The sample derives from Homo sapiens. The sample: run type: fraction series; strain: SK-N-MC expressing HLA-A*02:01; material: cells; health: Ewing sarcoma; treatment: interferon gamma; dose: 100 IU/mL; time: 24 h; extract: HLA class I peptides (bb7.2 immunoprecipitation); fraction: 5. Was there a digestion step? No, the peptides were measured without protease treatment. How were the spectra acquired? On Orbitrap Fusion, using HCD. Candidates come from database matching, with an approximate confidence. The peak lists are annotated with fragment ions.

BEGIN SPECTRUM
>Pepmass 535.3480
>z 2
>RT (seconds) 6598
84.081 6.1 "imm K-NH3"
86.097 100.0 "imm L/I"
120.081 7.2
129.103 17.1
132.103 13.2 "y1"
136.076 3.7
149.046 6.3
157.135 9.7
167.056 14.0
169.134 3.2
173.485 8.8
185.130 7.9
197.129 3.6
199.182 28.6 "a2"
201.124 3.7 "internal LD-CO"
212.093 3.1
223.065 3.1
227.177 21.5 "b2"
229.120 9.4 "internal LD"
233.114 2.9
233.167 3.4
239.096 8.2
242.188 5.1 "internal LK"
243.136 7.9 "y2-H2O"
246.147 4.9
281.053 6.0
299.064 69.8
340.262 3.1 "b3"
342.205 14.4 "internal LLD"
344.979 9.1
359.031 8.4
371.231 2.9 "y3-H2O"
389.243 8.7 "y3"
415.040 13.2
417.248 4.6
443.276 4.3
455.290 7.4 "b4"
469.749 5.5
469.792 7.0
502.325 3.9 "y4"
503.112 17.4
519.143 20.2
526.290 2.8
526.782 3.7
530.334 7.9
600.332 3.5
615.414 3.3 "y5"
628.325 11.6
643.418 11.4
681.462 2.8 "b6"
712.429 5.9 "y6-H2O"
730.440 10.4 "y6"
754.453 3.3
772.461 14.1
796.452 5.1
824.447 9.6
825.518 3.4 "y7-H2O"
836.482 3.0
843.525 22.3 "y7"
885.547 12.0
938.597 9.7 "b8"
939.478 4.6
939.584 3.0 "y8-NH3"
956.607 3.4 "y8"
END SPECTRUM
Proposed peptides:
1. LLLDILKEI: leaning, 80%
2. LLLDILEKL: doubtful, 15%